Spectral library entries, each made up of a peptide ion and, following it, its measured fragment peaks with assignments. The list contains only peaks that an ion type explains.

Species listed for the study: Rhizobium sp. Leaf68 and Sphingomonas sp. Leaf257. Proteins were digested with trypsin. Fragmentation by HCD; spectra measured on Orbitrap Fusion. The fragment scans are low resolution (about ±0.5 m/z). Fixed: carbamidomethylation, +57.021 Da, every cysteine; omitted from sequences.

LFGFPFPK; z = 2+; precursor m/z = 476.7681
* 120.10 , 100 imm. F
* 129.11 , 8 y1-18
* 147.08 , 15 y1
* 226.18 , 16 y2-18
* 233.20 , 94 a2
* 244.17 , 91 y2
* 261.10 , 18 b2
* 318.21 , 12 b3
* 391.23 , 8 y3
* 392.18 , 2 y3+i
* 420.34 , 2 y7^2
* 437.28 , 4 a4
* 488.33 , 55 y4
* 489.35 , 4 y4+i
* 635.34 , 7 y5
* 636.29 , 2 y5+i
* 692.37 , 76 y6
* 693.33 , 11 y6+i
* 839.52 , 24 y7
* 840.46 , 5 y7+i
Confidence: almost certain, 99%